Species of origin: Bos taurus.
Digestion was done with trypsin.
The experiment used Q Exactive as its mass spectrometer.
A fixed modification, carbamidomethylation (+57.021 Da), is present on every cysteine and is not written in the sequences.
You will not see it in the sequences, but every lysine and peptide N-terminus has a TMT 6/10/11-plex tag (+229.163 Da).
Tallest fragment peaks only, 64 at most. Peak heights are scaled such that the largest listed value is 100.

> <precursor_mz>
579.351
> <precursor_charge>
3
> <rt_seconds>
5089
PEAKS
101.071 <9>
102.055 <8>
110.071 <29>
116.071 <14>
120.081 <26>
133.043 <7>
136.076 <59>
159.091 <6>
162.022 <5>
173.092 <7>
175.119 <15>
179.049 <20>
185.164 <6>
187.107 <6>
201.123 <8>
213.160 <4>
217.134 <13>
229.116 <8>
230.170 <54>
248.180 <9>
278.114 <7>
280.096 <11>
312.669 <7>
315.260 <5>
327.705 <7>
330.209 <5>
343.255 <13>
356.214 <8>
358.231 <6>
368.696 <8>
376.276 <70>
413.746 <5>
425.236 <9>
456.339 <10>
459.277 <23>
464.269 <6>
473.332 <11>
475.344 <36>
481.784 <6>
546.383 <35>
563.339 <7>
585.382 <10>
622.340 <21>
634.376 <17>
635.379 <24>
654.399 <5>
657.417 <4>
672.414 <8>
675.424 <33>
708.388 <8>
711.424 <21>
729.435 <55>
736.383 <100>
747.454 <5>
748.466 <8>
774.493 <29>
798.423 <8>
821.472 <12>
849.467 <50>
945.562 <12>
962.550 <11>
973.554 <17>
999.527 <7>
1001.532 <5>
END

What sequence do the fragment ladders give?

The precursor is at m/z 579.351, its charge is 3+, and its neutral mass is 1735.031 Da.

We read the y series from the C-terminus, starting from water plus a proton (19.018):
y1 376.276: +357.258 = K(+229.16)
y2 475.344: +99.068 = V
y3 546.383: +71.039 = A
y4 675.424: +129.041 = E
y5 774.493: +99.069 = V
Subtract the last y ion from the whole peptide (MH+): 961.55 = a gap, not read here

From the N-terminus, the b series, with one proton (1.007) as its origin:
b? 358.231: +357.224 = a mass that would fit Q, or A + G, after taking off the terminal +229.16
b? 459.277: +101.046 = T
b? 622.340: +163.063 = Y
b? 736.383: +114.043 = N
b? 849.467: +113.084 = L/I
b? 962.550: +113.083 = L/I

Result: {357.224}TYNLLVEAVK, incomplete where a mass is shown. L stands for leucine or isoleucine, which have the same mass.

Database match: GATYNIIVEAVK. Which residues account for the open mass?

357.224 Da is [TMT6plex]-GA, whose residues add up to 357.222.
Peptide mass: 1735.029 Da (calculated).

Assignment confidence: very strong
Assigned peaks:
102.055  E immonium
136.076  Y immonium
173.092  int AT
185.164  int IV-CO
201.123  int VE-CO
213.160  int IV
229.116  int VE
230.170  tag ion
278.114  int YN
358.231  b2
376.276  y1
459.277  b3
475.344  y2
546.383  y3
622.340  b4
657.417  y4-H2O
675.424  y4
708.388  a5
736.383  b5
774.493  y5
821.472  a6
849.467  b6
962.550  b7